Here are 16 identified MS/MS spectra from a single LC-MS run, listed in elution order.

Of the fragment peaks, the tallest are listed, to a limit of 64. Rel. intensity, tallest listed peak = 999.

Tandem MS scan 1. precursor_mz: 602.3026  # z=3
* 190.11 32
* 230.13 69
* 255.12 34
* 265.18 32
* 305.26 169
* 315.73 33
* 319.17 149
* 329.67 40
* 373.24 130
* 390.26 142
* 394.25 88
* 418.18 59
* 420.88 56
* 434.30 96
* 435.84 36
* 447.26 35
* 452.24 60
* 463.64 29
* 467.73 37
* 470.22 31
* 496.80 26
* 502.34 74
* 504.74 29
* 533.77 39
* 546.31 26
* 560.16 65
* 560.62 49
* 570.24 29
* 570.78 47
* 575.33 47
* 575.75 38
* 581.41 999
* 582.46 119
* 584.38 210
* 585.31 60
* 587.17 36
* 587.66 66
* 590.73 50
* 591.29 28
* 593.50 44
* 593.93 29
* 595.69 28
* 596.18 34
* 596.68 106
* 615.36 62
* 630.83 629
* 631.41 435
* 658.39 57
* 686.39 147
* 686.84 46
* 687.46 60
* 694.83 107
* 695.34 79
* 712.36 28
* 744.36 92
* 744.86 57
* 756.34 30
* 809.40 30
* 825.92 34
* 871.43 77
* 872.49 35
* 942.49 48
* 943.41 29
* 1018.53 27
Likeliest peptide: (+304.21)-ESHEM(+15.99)GQALQQAR
Confidence in the match: 0.99
Next best: nothing close
Mass error: +0.1 ppm | Protein's organism: Homo sapiens | Neutral mass: 1803.886 Da
Assigned peaks: 502.34 is y4, 615.36 is y5, 871.43 is y8, 1018.53 is y9, 434.30 is b1, 658.39 is b3, 394.25 is b4++, 467.73 is b5++, 686.39 is y6 or y12++, 596.68 is p-H2O+++, 872.49 is y8 isotope

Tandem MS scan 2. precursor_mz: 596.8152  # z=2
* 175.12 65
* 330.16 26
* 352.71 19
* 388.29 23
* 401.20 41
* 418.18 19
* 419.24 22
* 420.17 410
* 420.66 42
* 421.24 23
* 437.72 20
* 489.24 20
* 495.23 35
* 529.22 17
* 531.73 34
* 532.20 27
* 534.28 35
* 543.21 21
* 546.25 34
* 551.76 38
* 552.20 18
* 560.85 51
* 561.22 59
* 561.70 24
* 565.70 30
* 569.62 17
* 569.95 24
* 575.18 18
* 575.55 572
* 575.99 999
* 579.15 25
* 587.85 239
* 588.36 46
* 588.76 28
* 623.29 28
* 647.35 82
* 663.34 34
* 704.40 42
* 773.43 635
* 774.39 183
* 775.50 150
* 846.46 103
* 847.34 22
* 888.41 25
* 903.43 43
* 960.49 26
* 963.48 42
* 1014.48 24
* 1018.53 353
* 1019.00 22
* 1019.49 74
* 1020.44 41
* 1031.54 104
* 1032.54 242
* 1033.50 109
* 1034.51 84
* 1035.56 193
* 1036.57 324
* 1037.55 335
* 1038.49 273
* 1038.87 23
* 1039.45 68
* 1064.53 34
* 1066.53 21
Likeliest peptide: (+304.21)-DGGLGAAGDR
Confidence in the match: 0.99
Next best: nothing close
Mass error: -0.8 ppm | Protein's organism: Homo sapiens | Neutral mass: 1191.616 Da
Assigned peaks: 175.12 is y1, 418.18 is y4, 489.24 is y5, 546.25 is y6, 773.43 is y9, 420.17 is b1, 534.28 is b3, 647.35 is b4, 704.40 is b5, 846.46 is b7, 903.43 is b8, 1018.53 is b9, 401.20 is y4-NH3, 529.22 is y6-NH3, 587.85 is p-H2O++, 774.39 is y9 isotope, 847.34 is b7 isotope

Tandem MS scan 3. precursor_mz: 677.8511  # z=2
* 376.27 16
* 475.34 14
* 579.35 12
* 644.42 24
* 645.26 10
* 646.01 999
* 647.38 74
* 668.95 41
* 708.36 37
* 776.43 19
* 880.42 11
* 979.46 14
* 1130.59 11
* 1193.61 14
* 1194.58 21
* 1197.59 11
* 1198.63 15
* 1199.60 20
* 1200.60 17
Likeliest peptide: (+304.21)-AVGDEM(+15.99)GTVR
Confidence in the match: 0.90
Next best: nothing close
Mass error: -0.5 ppm | Protein's organism: Homo sapiens | Neutral mass: 1353.688 Da
Assigned peaks: 708.36 is y6, 376.27 is b1, 475.34 is b2, 647.38 is b4, 776.43 is b5, 668.95 is p-H2O++

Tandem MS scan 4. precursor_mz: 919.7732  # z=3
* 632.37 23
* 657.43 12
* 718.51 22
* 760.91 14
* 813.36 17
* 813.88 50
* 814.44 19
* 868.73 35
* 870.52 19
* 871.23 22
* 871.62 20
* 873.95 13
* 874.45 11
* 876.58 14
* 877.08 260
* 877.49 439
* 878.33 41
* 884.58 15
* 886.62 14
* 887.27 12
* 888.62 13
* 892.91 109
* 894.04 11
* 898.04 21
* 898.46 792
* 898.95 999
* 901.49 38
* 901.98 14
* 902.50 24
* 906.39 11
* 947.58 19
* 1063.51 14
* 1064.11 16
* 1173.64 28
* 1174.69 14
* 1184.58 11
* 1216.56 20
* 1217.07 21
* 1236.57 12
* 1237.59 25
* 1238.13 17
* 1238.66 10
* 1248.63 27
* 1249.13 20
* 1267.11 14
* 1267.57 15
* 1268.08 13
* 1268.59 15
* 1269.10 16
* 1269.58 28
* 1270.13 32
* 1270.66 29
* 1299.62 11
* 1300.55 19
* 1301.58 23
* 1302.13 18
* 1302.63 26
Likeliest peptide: (+304.21)-QM(+15.99)M(+15.99)SATAQNREPESVEQLESR
Confidence in the match: 0.90
Next best: nothing close
Mass error: -1.9 ppm | Protein's organism: Homo sapiens | Neutral mass: 2756.298 Da
Assigned peaks: 632.37 is y5, 1173.64 is y10, 1302.63 is y11, 1248.63 is b19++, 877.49 is y15-H2O++, 1174.69 is y10 isotope

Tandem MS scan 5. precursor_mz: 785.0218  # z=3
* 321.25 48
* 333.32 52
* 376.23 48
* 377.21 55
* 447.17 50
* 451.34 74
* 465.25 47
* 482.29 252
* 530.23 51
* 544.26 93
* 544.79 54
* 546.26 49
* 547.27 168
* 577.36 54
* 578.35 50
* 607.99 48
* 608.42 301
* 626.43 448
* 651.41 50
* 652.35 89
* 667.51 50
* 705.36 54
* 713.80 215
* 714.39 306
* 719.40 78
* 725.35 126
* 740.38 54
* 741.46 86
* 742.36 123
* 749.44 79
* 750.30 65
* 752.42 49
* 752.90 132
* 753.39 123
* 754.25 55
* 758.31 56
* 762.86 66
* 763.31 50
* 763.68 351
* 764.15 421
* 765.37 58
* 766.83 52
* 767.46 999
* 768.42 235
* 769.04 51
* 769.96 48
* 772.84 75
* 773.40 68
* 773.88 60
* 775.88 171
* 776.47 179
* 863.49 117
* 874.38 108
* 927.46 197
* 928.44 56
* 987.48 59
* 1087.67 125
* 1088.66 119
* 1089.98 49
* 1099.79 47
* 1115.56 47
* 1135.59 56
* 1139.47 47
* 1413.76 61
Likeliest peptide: (+304.21)-DTGSM(+15.99)DPDVQLC(+57.02)HC(+57.02)IER
Confidence in the match: 0.90
Next best: nothing close
Mass error: -1.4 ppm | Protein's organism: Homo sapiens | Neutral mass: 2352.044 Da
Assigned peaks: 577.36 is y4, 714.39 is y5, 874.38 is y6, 987.48 is y7, 1115.56 is y8, 607.99 is y9++, 713.80 is y11++, 927.46 is b6, 1139.47 is b8, 740.38 is b11++, 1089.98 is b16++, 928.44 is b6 isotope

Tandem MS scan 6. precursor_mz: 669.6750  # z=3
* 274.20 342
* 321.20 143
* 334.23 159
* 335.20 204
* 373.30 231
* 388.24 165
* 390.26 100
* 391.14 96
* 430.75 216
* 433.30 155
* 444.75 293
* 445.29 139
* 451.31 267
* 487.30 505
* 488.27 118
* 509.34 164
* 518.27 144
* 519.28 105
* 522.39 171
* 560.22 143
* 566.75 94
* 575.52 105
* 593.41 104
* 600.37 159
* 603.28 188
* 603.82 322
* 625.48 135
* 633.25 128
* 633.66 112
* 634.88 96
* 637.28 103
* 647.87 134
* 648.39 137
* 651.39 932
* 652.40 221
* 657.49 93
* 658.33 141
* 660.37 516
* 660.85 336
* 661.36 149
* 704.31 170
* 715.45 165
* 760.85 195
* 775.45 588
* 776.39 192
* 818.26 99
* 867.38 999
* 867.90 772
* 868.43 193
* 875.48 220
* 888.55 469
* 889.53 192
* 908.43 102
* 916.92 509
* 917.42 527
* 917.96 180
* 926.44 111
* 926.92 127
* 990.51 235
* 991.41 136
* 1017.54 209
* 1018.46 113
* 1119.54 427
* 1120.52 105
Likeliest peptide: (+304.21)-QLNDIEDC(+57.02)DLNVVR
Confidence in the match: 0.99
Next best: nothing close
Mass error: -1.6 ppm | Protein's organism: Homo sapiens | Neutral mass: 2006.003 Da
Assigned peaks: 274.20 is y2, 373.30 is y3, 487.30 is y4, 600.37 is y5, 715.45 is y6, 875.48 is y7, 990.51 is y8, 1119.54 is y9, 560.22 is y9++, 433.30 is b1, 660.37 is b3, 775.45 is b4, 888.55 is b5, 1017.54 is b6, 566.75 is b7++, 704.31 is b9++, 760.85 is b10++, 867.38 is b12++, 917.42 is b13++, 488.27 is y4 isotope, 776.39 is b4 isotope, 889.53 is b5 isotope, 991.41 is y8 isotope, 1018.46 is b6 isotope, 1120.52 is y9 isotope

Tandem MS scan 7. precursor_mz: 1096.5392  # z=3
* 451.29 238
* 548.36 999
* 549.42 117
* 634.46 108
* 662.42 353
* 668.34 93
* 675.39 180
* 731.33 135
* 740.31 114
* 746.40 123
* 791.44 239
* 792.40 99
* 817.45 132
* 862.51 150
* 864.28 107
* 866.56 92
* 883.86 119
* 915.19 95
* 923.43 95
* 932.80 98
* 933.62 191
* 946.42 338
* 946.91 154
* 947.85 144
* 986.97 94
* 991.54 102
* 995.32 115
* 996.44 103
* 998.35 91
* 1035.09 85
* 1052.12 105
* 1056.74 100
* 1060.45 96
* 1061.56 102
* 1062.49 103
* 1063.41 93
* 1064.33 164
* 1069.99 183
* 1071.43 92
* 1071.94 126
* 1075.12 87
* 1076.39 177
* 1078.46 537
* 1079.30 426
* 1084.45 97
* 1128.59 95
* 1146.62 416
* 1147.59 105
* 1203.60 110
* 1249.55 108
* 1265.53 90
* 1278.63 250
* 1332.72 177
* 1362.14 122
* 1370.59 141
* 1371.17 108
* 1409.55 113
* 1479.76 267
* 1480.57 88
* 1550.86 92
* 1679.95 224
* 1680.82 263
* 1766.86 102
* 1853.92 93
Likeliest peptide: (+304.21)-EAGIAAESLGEM(+15.99)AESSGVSEEAAENPK(+304.21)
Confidence in the match: 0.99
Next best: nothing close
Mass error: -1.5 ppm | Protein's organism: Homo sapiens | Neutral mass: 3286.596 Da
Assigned peaks: 451.29 is y1, 548.36 is y2, 662.42 is y3, 791.44 is y4, 862.51 is y5, 933.62 is y6, 1062.49 is y7, 1278.63 is y9, 1071.94 is y18++, 675.39 is b4, 746.40 is b5, 817.45 is b6, 946.42 is b7, 1146.62 is b9, 1203.60 is b10, 1332.72 is b11, 1479.76 is b12, 1550.86 is b13, 1679.95 is b14, 1766.86 is b15, 883.86 is b15++, 1853.92 is b16, 1249.55 is b23++, 1370.59 is b25++, 946.91 is b17-H2O++, 549.42 is y2 isotope, 792.40 is y4 isotope, 1147.59 is b9 isotope, 1480.57 is b12 isotope, 1680.82 is b14 isotope

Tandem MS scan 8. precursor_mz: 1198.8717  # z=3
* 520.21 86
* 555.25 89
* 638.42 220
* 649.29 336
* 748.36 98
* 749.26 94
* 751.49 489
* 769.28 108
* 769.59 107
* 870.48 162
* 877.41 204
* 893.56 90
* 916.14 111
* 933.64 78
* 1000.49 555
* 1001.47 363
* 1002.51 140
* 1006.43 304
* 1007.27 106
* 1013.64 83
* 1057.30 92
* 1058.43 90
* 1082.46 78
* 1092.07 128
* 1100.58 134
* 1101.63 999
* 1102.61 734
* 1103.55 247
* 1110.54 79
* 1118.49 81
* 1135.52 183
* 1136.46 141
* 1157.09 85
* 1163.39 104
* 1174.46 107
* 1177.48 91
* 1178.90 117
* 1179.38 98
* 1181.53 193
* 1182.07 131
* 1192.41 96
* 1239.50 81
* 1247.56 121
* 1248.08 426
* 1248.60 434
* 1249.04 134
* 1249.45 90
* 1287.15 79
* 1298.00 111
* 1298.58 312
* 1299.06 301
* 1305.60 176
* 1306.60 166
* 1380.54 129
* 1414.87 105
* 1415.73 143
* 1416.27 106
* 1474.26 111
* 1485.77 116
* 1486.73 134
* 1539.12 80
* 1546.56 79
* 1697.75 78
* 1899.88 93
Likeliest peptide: (+304.21)-SISGSTYTPSEAGNELDM(+15.99)ELGEEEVEEESR
Confidence in the match: 0.90
Next best: nothing close
Mass error: -2.2 ppm | Protein's organism: Homo sapiens | Neutral mass: 3593.593 Da
Assigned peaks: 520.21 is y4, 649.29 is y5, 748.36 is y6, 877.41 is y7, 1006.43 is y8, 1135.52 is y9, 1192.41 is y10, 1305.60 is y11, 1247.56 is y22++, 1298.00 is y23++, 1000.49 is b7, 1101.63 is b8, 1485.77 is b12, 893.56 is b15++, 1118.49 is y9-NH3, 1174.46 is y10-H2O, 1001.47 is b7 isotope, 1007.27 is y8 isotope, 1102.61 is b8 isotope, 1136.46 is y9 isotope, 1306.60 is y11 isotope, 1486.73 is b12 isotope

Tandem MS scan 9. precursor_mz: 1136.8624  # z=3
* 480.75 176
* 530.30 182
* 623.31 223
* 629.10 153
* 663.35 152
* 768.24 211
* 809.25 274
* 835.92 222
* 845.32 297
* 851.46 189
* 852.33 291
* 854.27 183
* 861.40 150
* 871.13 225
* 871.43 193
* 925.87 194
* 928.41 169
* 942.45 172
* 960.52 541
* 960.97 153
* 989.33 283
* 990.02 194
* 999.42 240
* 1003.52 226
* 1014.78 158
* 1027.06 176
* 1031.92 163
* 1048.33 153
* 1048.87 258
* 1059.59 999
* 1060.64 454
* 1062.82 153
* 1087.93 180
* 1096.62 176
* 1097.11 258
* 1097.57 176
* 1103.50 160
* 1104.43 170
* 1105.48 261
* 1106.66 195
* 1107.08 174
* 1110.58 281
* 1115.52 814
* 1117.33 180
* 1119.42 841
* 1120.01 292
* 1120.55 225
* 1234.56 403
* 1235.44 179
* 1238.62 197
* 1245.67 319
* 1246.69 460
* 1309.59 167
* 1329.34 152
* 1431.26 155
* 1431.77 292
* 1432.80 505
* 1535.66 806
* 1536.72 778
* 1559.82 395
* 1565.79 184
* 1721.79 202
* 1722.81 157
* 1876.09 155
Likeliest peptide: (+304.21)-AEVQEVVWGEGAGAGEPEAEEEGDFVNSGR
Confidence in the match: 0.90
Next best: nothing close
Mass error: -1.8 ppm | Protein's organism: Homo sapiens | Neutral mass: 3407.565 Da
Assigned peaks: 851.46 is y8, 1238.62 is y11, 1309.59 is y12, 1535.66 is y14, 1721.79 is y16, 925.87 is y18++, 960.97 is y19++, 989.33 is y20++, 960.52 is b6, 1059.59 is b7, 530.30 is b7++, 1245.67 is b8, 1431.77 is b10, 1559.82 is b12, 852.33 is y16-H2O++, 942.45 is b6-H2O, 928.41 is b16-H2O++, 861.40 is y16++ or b5, 1060.64 is b7 isotope, 1536.72 is y14 isotope, 1722.81 is y16 isotope

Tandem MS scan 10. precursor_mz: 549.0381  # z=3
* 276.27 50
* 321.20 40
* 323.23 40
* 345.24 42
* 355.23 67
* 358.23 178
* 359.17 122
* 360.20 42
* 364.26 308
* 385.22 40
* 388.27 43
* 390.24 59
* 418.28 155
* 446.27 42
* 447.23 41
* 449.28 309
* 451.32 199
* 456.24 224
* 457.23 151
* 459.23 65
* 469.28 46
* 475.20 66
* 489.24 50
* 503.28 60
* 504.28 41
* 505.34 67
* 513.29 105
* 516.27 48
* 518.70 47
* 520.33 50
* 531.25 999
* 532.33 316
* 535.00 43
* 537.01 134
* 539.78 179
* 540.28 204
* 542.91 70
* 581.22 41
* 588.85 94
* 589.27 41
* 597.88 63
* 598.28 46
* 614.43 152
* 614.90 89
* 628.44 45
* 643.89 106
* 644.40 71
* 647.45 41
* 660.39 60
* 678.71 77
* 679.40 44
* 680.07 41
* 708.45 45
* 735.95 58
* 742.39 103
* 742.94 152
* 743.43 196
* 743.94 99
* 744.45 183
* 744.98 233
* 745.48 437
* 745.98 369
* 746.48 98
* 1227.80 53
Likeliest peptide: (+304.21)-LPILIK(+304.21)PSR
Confidence in the match: 0.90
Next best: nothing close
Mass error: -1.4 ppm | Protein's organism: Homo sapiens | Neutral mass: 1644.092 Da
Assigned peaks: 1227.80 is y8, 614.43 is y8++, 418.28 is b1, 628.44 is b3, 643.89 is b6++, 735.95 is b8++, 390.24 is a1

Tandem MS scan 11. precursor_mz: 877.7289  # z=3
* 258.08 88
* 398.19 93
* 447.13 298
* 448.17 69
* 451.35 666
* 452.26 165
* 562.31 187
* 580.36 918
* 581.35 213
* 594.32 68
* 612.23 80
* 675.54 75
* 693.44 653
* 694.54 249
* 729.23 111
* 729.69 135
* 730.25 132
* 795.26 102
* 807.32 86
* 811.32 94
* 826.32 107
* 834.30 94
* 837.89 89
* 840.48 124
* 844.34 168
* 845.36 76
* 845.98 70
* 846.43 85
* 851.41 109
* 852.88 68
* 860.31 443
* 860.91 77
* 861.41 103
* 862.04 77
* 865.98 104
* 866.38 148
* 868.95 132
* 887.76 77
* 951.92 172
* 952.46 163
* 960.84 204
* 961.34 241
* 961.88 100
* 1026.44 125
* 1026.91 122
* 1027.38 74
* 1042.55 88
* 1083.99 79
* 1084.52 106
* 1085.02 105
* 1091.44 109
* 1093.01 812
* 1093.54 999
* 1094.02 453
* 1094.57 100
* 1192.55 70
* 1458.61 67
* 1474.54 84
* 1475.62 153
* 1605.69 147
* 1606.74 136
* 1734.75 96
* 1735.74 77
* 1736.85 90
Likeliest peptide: (+42.01)-M(+15.99)EQPGQDPTSDDVMDSFLEK(+304.21)
Confidence in the match: 0.99
Next best: nothing close
Mass error: -1.5 ppm | Protein's organism: Homo sapiens | Neutral mass: 2630.165 Da
Assigned peaks: 451.35 is y1, 580.36 is y2, 693.44 is y3, 840.48 is y4, 1042.55 is y6, 845.98 is y12++, 951.92 is y14++, 1093.01 is y17++, 447.13 is b3, 729.23 is b6, 844.34 is b7, 1458.61 is b13, 729.69 is b13++, 852.88 is b15++, 1026.44 is b18++, 562.31 is y2-H2O, 675.54 is y3-H2O, 1083.99 is y17-H2O++, 826.32 is b7-H2O, 960.84 is b17-H2O++, 795.26 is b14++ or y11++, 448.17 is b3 isotope, 452.26 is y1 isotope, 581.35 is y2 isotope, 694.54 is y3 isotope, 845.36 is b7 isotope

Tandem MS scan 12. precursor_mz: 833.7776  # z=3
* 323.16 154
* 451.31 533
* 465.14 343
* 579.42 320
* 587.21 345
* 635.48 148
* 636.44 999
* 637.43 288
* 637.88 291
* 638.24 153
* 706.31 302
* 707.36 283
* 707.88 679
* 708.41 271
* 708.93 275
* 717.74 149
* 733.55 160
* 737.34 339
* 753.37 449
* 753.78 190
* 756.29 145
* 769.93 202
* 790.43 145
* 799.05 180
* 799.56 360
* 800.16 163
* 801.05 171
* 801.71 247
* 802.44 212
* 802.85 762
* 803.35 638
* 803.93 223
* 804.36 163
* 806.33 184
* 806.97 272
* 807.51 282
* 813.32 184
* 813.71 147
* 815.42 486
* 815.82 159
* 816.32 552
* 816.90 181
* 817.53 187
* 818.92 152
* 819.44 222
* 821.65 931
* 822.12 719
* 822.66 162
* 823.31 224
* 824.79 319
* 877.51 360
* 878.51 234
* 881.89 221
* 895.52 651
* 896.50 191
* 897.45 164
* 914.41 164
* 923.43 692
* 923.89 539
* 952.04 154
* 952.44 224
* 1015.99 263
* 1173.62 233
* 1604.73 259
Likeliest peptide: (+304.21)-FLSFM(+15.99)NLTC(+57.02)AVGTTGQK(+304.21)
Confidence in the match: 0.90
Next best: nothing close
Mass error: -1.9 ppm | Protein's organism: Homo sapiens | Neutral mass: 2498.311 Da
Assigned peaks: 451.31 is y1, 579.42 is y2, 636.44 is y3, 737.34 is y4, 895.52 is y6, 799.56 is b4, 1173.62 is b7, 637.88 is b8++, 717.74 is b9++, 753.37 is b10++, 1604.73 is b11, 802.85 is b11++, 881.89 is b13++, 877.51 is y6-H2O, 923.43 is b14-H2O++, 952.04 is b15-H2O++, 637.43 is y3 isotope, 896.50 is y6 isotope

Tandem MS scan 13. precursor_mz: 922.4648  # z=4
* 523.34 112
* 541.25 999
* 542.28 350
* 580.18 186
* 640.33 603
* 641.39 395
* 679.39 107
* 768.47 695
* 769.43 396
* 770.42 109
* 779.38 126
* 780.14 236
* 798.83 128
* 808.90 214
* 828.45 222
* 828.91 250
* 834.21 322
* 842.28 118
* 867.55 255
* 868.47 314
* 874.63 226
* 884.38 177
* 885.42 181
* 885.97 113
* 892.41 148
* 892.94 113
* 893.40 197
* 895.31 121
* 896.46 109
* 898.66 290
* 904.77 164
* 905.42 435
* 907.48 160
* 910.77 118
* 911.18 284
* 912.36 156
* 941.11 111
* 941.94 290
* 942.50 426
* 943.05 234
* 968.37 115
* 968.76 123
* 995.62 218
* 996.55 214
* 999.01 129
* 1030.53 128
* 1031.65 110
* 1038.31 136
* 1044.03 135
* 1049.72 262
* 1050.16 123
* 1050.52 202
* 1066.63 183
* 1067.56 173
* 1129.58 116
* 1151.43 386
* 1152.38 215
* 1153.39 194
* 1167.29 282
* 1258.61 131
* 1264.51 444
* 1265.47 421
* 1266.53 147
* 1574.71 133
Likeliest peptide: (+42.01)-M(+15.99)ENM(+15.99)AEEELLPLEK(+304.21)EEVEVAQVQVPTPAR
Confidence in the match: 0.90
Next best: nothing close
Mass error: -2.5 ppm | Protein's organism: Homo sapiens | Neutral mass: 3685.830 Da
Assigned peaks: 541.25 is y5, 640.33 is y6, 768.47 is y7, 867.55 is y8, 995.62 is y9, 1066.63 is y10, 580.18 is b4, 780.14 is b6, 1038.31 is b8, 1151.43 is b9, 1264.51 is b10, 523.34 is y5-H2O, 542.28 is y5 isotope, 769.43 is y7 isotope, 1152.38 is b9 isotope, 1265.47 is b10 isotope

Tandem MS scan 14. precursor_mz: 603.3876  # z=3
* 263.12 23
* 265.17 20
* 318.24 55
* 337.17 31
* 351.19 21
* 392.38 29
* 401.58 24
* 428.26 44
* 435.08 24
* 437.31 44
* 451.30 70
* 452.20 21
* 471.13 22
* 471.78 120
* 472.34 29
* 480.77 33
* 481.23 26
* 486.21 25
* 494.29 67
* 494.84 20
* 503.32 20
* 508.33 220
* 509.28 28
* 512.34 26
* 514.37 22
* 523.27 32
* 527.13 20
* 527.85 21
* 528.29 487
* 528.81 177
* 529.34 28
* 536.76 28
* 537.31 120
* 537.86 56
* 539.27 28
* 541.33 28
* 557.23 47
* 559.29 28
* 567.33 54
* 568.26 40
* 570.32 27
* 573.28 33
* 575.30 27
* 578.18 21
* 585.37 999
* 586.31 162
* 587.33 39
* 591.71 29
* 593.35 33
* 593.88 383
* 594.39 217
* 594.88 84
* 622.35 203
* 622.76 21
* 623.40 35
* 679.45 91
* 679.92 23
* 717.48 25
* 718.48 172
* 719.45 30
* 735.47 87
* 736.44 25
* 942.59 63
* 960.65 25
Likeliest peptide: (+304.21)-ILGLTASILNGK(+304.21)
Confidence in the match: 0.90
Next best: nothing close
Mass error: -1.0 ppm | Protein's organism: Homo sapiens | Neutral mass: 1807.141 Da
Assigned peaks: 451.30 is y1, 508.33 is y2, 622.35 is y3, 735.47 is y4, 960.65 is b7, 537.31 is b8++, 593.88 is b9++, 679.45 is b11++, 718.48 is y4-NH3, 471.78 is b7-H2O++, 528.29 is b8-H2O++, 585.37 is b9-H2O++, 503.32 is a2, 452.20 is y1 isotope, 509.28 is y2 isotope, 719.45 is y4-NH3 isotope, 736.44 is y4 isotope

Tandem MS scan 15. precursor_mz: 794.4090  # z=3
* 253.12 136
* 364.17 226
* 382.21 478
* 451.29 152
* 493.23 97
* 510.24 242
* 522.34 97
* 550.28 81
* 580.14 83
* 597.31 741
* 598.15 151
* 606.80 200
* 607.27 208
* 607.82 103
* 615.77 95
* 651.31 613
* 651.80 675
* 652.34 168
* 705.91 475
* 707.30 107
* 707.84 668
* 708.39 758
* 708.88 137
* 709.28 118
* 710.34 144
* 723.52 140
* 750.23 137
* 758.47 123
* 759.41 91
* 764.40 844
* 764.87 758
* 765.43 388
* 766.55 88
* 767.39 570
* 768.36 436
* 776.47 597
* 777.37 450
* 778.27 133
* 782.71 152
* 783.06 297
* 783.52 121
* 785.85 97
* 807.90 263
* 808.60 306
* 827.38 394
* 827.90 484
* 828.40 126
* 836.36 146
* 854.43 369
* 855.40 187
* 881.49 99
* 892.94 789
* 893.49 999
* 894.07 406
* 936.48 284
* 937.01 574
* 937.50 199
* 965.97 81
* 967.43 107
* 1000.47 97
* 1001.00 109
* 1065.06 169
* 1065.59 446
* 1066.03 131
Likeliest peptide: (+304.21)-M(+15.99)C(+57.02)ALYASLALLSGLSQEPH
Confidence in the match: 0.90
Next best: nothing close
Mass error: -1.7 ppm | Protein's organism: Homo sapiens | Neutral mass: 2380.205 Da
Assigned peaks: 253.12 is y2, 382.21 is y3, 510.24 is y4, 597.31 is y5, 710.34 is y6, 767.39 is y7, 854.43 is y8, 967.43 is y9, 965.97 is y18++, 651.80 is b9++, 707.84 is b10++, 764.40 is b11++, 807.90 is b12++, 892.94 is b14++, 936.48 is b15++, 1000.47 is b16++, 1065.06 is b17++, 364.17 is y3-H2O, 493.23 is y4-NH3, 836.36 is y8-H2O or b13++, 598.15 is y5 isotope, 855.40 is y8 isotope

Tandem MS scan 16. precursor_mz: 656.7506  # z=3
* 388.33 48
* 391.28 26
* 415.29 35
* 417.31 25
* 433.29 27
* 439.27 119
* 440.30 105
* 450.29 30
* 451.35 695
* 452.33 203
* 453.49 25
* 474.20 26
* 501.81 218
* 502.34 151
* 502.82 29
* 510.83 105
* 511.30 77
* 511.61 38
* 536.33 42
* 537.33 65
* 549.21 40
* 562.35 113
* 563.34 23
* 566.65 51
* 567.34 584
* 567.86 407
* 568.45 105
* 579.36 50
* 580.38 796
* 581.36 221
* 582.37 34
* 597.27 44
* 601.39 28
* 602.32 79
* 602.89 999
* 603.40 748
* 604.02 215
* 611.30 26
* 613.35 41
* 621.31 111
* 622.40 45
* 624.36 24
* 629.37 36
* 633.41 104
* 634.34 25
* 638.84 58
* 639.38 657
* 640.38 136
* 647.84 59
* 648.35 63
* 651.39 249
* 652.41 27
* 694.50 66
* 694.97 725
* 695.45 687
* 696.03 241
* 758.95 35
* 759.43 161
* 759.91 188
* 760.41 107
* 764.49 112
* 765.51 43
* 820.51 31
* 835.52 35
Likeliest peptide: (+304.21)-FAALITVLALAEK(+304.21)
Confidence in the match: 0.99
Next best: nothing close
Mass error: -0.8 ppm | Protein's organism: Homo sapiens | Neutral mass: 1967.230 Da
Assigned peaks: 451.35 is y1, 580.38 is y2, 651.39 is y3, 764.49 is y4, 835.52 is y5, 820.51 is b5, 510.83 is b7++, 567.34 is b8++, 602.89 is b9++, 694.97 is b11++, 433.29 is y1-H2O, 562.35 is y2-H2O, 633.41 is y3-H2O, 501.81 is b7-H2O++, 759.43 is b12++ or y12++, 581.36 is y2 isotope, 652.41 is y3 isotope, 765.51 is y4 isotope

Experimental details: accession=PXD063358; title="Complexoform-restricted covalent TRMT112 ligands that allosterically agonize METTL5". Sample species: Homo sapiens. Sample details: strain: Ramos; material: cells; extract: streptavidin enrichment of probe-labelled proteins (protein-directed ABPP); method: TMT multiplex, MS3, Orbitrap; multiplexed conditions: DMSO or competitors FWG-1A, FWG-1B, FWG-2A, FWG-2B (50 µM, 3 h) followed by alkyne probes FWG-3A, FWG-3B, FWG-4A, FWG-4B (10 µM, 1 h); fraction: 03. The proteins underwent trypsin digestion. Tandem mass spectra were obtained by CID. Fragments were measured at unit resolution, so match them within 0.5 m/z.